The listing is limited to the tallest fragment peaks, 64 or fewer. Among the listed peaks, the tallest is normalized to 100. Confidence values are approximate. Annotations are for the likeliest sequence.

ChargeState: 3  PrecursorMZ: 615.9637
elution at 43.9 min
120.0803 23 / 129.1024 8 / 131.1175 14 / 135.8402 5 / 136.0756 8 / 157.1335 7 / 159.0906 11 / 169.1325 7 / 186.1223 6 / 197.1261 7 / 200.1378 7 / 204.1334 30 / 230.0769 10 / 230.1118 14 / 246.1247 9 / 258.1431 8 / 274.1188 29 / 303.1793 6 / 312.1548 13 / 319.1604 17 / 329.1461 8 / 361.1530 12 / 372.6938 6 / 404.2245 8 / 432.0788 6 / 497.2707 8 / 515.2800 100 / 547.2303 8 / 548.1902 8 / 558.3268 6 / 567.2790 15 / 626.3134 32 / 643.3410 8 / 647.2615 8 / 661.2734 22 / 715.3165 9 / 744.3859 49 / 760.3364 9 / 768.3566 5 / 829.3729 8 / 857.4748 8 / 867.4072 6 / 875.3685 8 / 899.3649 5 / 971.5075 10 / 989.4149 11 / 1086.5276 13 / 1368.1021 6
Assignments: 204.1334 [y2] | 319.1604 [y3] | 515.2800 [y5] | 258.1431 [y5^2+] | 643.3410 [y6] | 744.3859 [y7] | 372.6938 [y7^2+] | 857.4748 [y8] | 971.5075 [y9] | 1086.5276 [y10] | 274.1188 [b2] | 361.1530 [b3] | 547.2303 [b4] | 661.2734 [b5] | 760.3364 [b6] | 875.3685 [b7] | 989.4149 [b8] | 129.1024 [y1-H2O] | 186.1223 [y2-H2O] | 497.2707 [y5-H2O] | 626.3134 [y6-NH3] | 246.1247 [a2] | 169.1325 [int PV-CO] | 197.1261 [int PV] | 230.0769 [int DN] | 230.1118 [int TQ] | 312.1548 [int PVD] | 329.1461 [int NVD] | 548.1902 [int C[Carbamidomethyl]SWN] | 159.0906 [Imm-W]
Top candidate: IC[Carbamidomethyl]SWNVDNLTQPVDGK - 99%
Calculated mass: 1844.8727 Da
Precursor error: -1.9 ppm
Bonds covered: 12 of 15
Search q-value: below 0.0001
Taxon: Caenorhabditis elegans
Residues the ladder does not order: I1-C2, P12-V13, G15-K16

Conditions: Taxon: Caenorhabditis elegans. Conditions of this sample: material: embryos; treatment: heat stress (26 °C); extract: GFP-Trap immunoprecipitation. Protein cleavage by trypsin. Mass spectrometer Orbitrap Exploris 480, fragmentation HCD.